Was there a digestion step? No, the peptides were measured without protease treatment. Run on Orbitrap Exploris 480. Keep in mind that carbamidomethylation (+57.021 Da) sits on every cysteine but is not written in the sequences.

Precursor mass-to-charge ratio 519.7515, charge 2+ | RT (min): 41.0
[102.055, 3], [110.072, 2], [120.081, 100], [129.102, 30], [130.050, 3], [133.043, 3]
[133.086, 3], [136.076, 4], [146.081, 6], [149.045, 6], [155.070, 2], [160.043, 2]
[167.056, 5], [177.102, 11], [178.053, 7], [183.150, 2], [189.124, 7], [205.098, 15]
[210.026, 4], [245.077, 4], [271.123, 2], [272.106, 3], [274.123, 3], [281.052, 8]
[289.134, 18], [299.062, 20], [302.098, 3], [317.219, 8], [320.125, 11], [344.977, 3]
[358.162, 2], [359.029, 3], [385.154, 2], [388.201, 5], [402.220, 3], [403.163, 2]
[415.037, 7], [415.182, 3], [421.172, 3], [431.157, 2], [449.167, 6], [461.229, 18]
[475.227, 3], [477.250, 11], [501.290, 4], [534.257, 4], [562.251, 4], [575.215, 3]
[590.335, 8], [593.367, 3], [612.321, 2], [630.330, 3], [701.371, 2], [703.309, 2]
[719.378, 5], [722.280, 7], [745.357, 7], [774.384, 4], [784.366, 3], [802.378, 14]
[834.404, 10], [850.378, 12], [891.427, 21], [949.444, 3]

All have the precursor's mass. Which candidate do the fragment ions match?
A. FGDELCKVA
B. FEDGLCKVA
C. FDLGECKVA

(A)
Ion matches (b and y): 15 for A, 11 for B and 9 for C.

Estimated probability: 0.99
Interpreted peaks:
- F immonium, 120.08
- y8, 891.43
- CK internal, 289.13
- b2, 205.10
- b7, 850.38
- b3, 320.13
- y4, 477.25
- a2, 177.10
- y7, 834.40
- y5, 590.34
- y3, 317.22
- b6, 722.28
- y2, 189.12
- b4, 449.17
- CKV internal, 388.20
- y6, 719.38
- DE internal, 245.08
- b5, 562.25
- LCKV internal, 501.29
- a5, 534.26
- b8^2, 475.23
- LC internal, 274.12
- GDE internal, 302.10
- LCK internal, 402.22
- GDEL internal, 415.18
- b8, 949.44
- C(cam) immonium, 133.04
- E immonium, 102.06
- a4, 421.17
- b4-H2O, 431.16
- DEL internal, 358.16
- y6-H2O, 701.37
- ELC-H2O internal, 385.15
- ELC internal, 403.16